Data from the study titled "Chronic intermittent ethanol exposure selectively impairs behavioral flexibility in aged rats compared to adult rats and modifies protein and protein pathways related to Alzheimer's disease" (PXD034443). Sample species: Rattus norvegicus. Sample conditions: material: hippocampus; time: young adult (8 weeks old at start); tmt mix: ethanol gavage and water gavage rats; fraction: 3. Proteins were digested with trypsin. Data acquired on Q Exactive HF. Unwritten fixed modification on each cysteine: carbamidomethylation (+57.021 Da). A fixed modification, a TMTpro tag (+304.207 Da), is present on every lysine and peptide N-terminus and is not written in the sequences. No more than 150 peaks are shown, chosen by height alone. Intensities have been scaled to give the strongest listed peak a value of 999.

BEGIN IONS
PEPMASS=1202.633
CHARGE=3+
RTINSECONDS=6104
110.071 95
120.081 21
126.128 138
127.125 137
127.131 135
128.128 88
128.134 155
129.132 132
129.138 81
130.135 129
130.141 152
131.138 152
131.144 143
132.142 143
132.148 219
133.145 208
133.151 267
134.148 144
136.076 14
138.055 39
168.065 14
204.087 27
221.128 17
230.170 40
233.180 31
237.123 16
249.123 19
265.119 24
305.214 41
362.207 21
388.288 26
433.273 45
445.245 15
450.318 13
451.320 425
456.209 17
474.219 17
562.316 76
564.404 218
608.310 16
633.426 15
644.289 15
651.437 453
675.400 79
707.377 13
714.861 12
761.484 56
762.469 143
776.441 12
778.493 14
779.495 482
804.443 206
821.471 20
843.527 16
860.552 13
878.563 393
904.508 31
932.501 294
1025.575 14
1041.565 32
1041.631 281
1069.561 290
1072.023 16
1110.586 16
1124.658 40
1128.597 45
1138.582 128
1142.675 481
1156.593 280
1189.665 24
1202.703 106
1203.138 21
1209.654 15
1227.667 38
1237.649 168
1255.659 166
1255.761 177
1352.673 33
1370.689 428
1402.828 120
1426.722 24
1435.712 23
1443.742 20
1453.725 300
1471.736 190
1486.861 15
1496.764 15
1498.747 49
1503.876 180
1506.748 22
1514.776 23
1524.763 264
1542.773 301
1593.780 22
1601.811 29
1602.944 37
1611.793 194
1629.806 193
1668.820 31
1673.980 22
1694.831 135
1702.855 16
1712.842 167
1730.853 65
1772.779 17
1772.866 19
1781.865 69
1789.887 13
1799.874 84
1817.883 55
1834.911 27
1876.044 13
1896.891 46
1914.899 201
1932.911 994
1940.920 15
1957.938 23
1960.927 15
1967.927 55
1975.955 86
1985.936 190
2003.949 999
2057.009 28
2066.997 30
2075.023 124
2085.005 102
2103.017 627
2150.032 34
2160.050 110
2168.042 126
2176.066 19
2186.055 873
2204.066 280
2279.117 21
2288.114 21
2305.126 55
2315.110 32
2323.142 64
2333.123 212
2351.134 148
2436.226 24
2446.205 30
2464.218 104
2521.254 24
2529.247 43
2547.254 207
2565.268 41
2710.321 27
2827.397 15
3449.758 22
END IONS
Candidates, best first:
#1 QELEQHSVDTASTSDAVTFITYVQSLK - 0.99
Chemical formula: C146[13C]14H255N35[15N]4O54 | Intensity explained: 90% | Bond coverage: 26 of 26 | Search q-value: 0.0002 | Observed mass: 3604.877 Da
Peak labels: H immonium (110.071); F immonium (120.081); tag reporter (126.128); tag reporter (127.125); tag reporter (127.131); tag reporter (128.128); tag reporter (128.134); tag reporter (129.132); tag reporter (129.138); tag reporter (130.135); tag reporter (130.141); tag reporter (131.138); tag reporter (131.144); tag reporter (132.142); tag reporter (132.148); tag reporter (133.145); tag reporter (133.151); tag reporter (134.148); Y immonium (136.076); int TF-CO (221.128); int TY-CO (237.123); int TF (249.123); int TY (265.119); whole tag (305.214); int TFI (362.207); b1 (433.273); y1 (451.320); b2 (562.316); y2 (564.404); y3-H2O (633.426); y3 (651.437); b3 (675.400); y4-H2O (761.484); y4-NH3 (762.469); y4 (779.495); b4 (804.443); y5-H2O (860.552); y5 (878.563); a5 (904.508); b5 (932.501); a6 (1041.565); y6 (1041.631); b6 (1069.561); y7-H2O (1124.658); a7 (1128.597); b7-H2O (1138.582); y7 (1142.675); b7 (1156.593); a8 (1227.667); b8-H2O (1237.649); b8 (1255.659); y8 (1255.761); b9-H2O (1352.673); b9 (1370.689); y9 (1402.828); a10 (1443.742); b10-H2O (1453.725); b10 (1471.736); y10-NH3 (1486.861); y10 (1503.876); a11 (1514.776); b11-H2O (1524.763); b11 (1542.773); a12 (1601.811); y11 (1602.944); b12-H2O (1611.793); b12 (1629.806); y12 (1673.980); a13 (1702.855); b13-H2O (1712.842); b13 (1730.853); a14 (1789.887); b14-H2O (1799.874); b14 (1817.883); y14 (1876.044); b15-H2O (1914.899); b15 (1932.911); a16 (1975.955); b16-H2O (1985.936); b16 (2003.949); a17 (2075.023); b17-H2O (2085.005); b17 (2103.017); a18 (2176.066); b18-H2O (2186.055); b18 (2204.066); a19 (2323.142); b19-H2O (2333.123); b19 (2351.134); a20 (2436.226); b20-H2O (2446.205); b20 (2464.218); b21-H2O (2547.254); b21 (2565.268); b22-H2O (2710.321); b23 (2827.397)